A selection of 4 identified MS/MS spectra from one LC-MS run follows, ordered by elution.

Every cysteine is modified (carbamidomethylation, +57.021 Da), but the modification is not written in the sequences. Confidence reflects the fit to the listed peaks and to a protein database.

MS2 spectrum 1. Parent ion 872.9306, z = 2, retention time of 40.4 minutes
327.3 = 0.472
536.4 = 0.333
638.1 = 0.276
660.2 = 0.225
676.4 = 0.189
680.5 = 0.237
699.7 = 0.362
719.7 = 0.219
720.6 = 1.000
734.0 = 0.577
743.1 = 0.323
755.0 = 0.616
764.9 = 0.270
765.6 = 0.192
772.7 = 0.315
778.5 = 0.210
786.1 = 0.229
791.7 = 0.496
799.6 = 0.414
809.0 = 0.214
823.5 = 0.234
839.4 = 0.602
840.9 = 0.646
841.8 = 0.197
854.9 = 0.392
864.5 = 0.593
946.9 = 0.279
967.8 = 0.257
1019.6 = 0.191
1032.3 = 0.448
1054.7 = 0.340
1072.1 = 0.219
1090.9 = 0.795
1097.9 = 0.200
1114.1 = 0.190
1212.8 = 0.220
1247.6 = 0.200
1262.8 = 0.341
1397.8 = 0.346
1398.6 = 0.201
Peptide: VGVAGVM(ox)SHISTGGGASLE - 0.98
Fragment matches: 327.3 [b4]; 699.7 [b16^2+]; 743.1 [b17^2+]; 778.5 [y9]; 786.1 [y17-H2O^2+]; 799.6 [b18^2+]; 823.5 [y18^2+]; 967.8 [b10]; 1054.7 [b11]; 1212.8 [b13]; 1262.8 [y13]; 1397.8 [b16]; 1398.6 [b16 iso1]

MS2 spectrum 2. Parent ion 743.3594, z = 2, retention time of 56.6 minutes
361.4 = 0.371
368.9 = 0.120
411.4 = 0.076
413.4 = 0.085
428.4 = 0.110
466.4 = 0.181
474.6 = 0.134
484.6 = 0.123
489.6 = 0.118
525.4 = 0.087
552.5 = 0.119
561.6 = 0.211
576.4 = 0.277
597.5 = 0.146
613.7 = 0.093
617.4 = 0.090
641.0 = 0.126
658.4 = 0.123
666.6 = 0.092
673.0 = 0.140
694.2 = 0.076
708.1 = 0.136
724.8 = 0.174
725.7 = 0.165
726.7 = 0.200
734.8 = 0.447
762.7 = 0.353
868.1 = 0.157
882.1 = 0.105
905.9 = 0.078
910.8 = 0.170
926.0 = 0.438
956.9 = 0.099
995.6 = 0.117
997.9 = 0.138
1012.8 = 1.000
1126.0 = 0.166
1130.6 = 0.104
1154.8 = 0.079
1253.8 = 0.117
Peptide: GIW(kyn)ISYWSQADR - 0.90
Fragment matches: 361.4 [y3 or b3]; 474.6 [b4]; 489.6 [y4]; 561.6 [b5]; 576.4 [y5]; 724.8 [b6]; 734.8 [precursor-H2O^2+]; 762.7 [y6]; 910.8 [b7]; 997.9 [b8]; 1012.8 [y8]; 1126.0 [y9 or b9]

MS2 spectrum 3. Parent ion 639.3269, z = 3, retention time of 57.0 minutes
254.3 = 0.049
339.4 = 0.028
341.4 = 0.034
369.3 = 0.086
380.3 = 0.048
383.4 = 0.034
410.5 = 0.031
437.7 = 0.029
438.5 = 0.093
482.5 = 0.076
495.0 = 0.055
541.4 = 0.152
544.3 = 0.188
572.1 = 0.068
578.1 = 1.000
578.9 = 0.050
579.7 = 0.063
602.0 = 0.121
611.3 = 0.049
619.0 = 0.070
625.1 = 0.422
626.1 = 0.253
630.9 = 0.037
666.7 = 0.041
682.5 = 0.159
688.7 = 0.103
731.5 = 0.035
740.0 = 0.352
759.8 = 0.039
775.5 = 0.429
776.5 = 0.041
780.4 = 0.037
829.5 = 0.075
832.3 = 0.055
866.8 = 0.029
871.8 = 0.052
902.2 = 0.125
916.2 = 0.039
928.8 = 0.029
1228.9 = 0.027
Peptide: LAS(-h2o)LADLYVNDAFGTAHR - 0.90
Fragment matches: 254.3 [b3]; 339.4 [a4]; 380.3 [y7^2+]; 383.4 [y3]; 437.7 [y8^2+]; 495.0 [y9^2+]; 541.4 [y5]; 544.3 [y10^2+]; 578.1 [y16^3+]; 602.0 [y17^3+]; 682.5 [y12^2+]; 688.7 [b13^2+]; 740.0 [y13^2+]; 775.5 [y14^2+]; 829.5 [b8]; 832.3 [y15^2+]; 902.2 [y17^2+]

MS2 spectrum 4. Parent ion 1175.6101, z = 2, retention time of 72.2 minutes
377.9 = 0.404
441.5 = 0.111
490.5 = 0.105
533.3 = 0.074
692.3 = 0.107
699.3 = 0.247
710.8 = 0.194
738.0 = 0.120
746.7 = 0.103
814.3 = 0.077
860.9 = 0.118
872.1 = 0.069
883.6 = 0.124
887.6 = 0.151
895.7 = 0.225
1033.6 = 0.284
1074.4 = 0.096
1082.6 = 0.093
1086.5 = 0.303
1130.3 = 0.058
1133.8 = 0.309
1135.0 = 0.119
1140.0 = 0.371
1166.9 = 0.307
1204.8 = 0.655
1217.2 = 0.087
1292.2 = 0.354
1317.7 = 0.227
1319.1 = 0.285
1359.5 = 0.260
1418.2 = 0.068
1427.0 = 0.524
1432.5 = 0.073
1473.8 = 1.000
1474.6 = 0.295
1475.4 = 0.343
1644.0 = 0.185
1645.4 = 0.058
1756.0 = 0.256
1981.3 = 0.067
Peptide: AAYALSEGLGVIACIGEKLEER selected as M+1 - 0.90
Fragment matches: 490.5 [b5]; 1133.8 [y9]; 1140.0 [y21^2+]; 1204.8 [y10]; 1317.7 [y11]; 1473.8 [y13]; 1474.6 [y13 iso1]; 1644.0 [y15]; 1756.0 [y16-NH3]

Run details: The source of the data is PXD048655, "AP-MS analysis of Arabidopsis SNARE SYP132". The analysed material came from Arabidopsis thaliana. Plasma membrane fractions; GFP-trap co-immunoprecipitation; FASP tryptic digestion; nanoLC on a 50 cm C18 PepMap column with a 135 min gradient; Orbitrap Elite positive mode, top-3 CID/HCD data-dependent MS2. Sample details: material: plasma membrane fraction, GFP-trap co-immunoprecipitate. Digest: trypsin. MS instrument: LTQ Orbitrap Elite | fragmentation: CID. Low-resolution MS/MS; allow 0.5 m/z on fragment masses.